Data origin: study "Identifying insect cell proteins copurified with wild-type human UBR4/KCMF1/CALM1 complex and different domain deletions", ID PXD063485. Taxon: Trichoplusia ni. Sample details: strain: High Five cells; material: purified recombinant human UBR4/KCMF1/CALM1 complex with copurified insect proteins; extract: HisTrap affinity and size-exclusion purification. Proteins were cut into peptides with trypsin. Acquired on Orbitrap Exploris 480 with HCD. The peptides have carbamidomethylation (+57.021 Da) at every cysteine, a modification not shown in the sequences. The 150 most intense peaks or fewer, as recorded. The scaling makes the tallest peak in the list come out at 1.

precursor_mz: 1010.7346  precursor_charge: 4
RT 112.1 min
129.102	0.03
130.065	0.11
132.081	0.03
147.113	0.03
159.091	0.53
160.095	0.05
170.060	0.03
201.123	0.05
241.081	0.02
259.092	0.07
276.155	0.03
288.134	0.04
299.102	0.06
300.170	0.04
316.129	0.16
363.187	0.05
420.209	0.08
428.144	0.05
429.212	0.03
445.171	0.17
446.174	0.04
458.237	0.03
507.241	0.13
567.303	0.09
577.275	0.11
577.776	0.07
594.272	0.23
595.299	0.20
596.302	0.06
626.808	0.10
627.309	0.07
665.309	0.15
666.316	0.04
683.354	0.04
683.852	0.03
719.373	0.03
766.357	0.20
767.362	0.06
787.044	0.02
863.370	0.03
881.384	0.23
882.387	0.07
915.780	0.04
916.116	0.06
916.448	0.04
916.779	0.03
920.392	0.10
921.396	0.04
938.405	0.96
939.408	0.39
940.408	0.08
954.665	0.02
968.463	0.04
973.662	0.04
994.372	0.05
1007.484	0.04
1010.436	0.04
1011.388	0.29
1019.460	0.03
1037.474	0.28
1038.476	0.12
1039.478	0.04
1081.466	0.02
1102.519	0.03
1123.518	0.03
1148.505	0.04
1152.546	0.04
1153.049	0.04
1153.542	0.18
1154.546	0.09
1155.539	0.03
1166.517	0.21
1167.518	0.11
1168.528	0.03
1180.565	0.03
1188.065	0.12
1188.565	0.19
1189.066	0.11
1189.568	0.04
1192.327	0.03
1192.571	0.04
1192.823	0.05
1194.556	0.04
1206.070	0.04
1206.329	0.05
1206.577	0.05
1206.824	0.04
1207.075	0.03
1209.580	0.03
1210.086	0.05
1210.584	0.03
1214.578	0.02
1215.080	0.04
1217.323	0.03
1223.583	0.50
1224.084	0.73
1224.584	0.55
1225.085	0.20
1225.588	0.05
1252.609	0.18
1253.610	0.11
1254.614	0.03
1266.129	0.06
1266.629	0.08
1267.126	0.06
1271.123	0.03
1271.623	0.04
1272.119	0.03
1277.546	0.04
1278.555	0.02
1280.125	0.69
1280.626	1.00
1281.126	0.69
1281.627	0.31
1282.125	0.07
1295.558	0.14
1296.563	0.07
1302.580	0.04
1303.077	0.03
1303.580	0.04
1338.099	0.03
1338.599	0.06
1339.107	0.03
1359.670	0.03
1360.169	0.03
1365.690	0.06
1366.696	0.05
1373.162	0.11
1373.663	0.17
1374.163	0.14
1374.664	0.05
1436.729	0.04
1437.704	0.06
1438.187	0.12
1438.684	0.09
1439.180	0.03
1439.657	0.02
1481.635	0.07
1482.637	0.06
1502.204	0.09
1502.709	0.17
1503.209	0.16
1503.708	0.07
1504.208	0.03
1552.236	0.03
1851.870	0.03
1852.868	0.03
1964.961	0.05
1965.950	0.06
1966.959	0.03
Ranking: {"VTWAHPEFGQVIATCSFDRTAAIWEEVGDTASSGSEK": "probable, 90%"}
Calculated monoisotopic mass: 4038.8694 Da; Matched intensity: 85%; Backbone bonds with an ion: 25 of 36; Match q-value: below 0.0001; Stretches of unproven order: V1-T2, W3-A4, P6-F8, G9-Q10, T14-T20
Explained peaks: 147.113 (y1 +K) | 276.155 (y2 +E) | 363.187 (y3 +S) | 420.209 (y4 +G) | 507.241 (y5 +S) | 594.272 (y6 +S) | 665.309 (y7 +A) | 766.357 (y8 +T) | 881.384 (y9 +D) | 938.405 (y10 +G) | 1037.474 (y11 +V) | 1166.517 (y12 +E) | 1295.558 (y13 +E) | 1481.635 (y14 +W) | 1302.580 (y24^2+) | 1338.099 (y25^2+ +A) | 201.123 (b2 +VT) | 458.237 (b4 +WA) | 595.299 (b5 +H) | 968.463 (b8 +PEF) | 1153.542 (b10 +GQ) | 577.275 (b10^2+) | 1252.609 (b11 +V) | 626.808 (b11^2+) | 1365.690 (b12 +I) | 683.354 (b12^2+) | 1436.729 (b13 +A) | 1152.546 (b20^2+) | 1188.065 (b21^2+ +A) | 1223.583 (b22^2+ +A) | 1280.125 (b23^2+ +I) | 1373.162 (b24^2+ +W) | 915.780 (b24^3+) | 1502.204 (b26^2+ +EE) | 129.102 (y1-18) | 863.370 (y9-18) | 920.392 (y10-18) | 1019.460 (y11-18) | 1148.505 (y12-18) | 1277.546 (y13-18) | 1214.578 (b22-18^2+) | 1271.123 (b23-18^2+) | 567.303 (a5) | 241.081 (internal EE-18) | 259.092 (internal EE) | 288.134 (internal TW) | 300.170 (internal IW) | 316.129 (internal WE) | 429.212 (internal IWE) | 445.171 (internal WEE) | 159.091 (imm(W)) | 160.095 (imm(W) M+1) | 446.174 (internal WEE M+1) | 577.776 (b10^2+ M+1) | 596.302 (b5 M+1) | 627.309 (b11^2+ M+1) | 666.316 (y7 M+1) | 683.852 (b12^2+ M+1) | 767.362 (y8 M+1) | 882.387 (y9 M+1) | 916.116 (b24^3+ M+1) | 916.448 (b24^3+ M+2) | 916.779 (b24^3+ M+3) | 921.396 (y10-18 M+1) | 939.408 (y10 M+1) | 940.408 (y10 M+2) | 1038.476 (y11 M+1) | 1039.478 (y11 M+2) | 1153.049 (b20^2+ M+1) | 1154.546 (b10 M+1) | 1167.518 (y12 M+1) | 1168.528 (y12 M+2) | 1188.565 (b21^2+ M+1) | 1189.066 (b21^2+ M+2) | 1189.568 (b21^2+ M+3) | 1215.080 (b22-18^2+ M+1) | 1224.084 (b22^2+ M+1) | 1224.584 (b22^2+ M+2) | 1225.085 (b22^2+ M+3) | 1253.610 (b11 M+1) | 1254.614 (b11 M+2) | 1271.623 (b23-18^2+ M+1) | 1272.119 (b23-18^2+ M+2) | 1278.555 (y13-18 M+1) | 1280.626 (b23^2+ M+1) | 1281.126 (b23^2+ M+2) | 1281.627 (b23^2+ M+3) | 1296.563 (y13 M+1) | 1303.077 (y24^2+ M+1) | 1303.580 (y24^2+ M+2) | 1338.599 (y25^2+ M+1) | 1339.107 (y25^2+ M+2) | 1366.696 (b12 M+1) | 1373.663 (b24^2+ M+1) | 1374.163 (b24^2+ M+2) | 1374.664 (b24^2+ M+3) | 1482.637 (y14 M+1) | 1502.709 (b26^2+ M+1) | 1503.209 (b26^2+ M+2) | 1503.708 (b26^2+ M+3)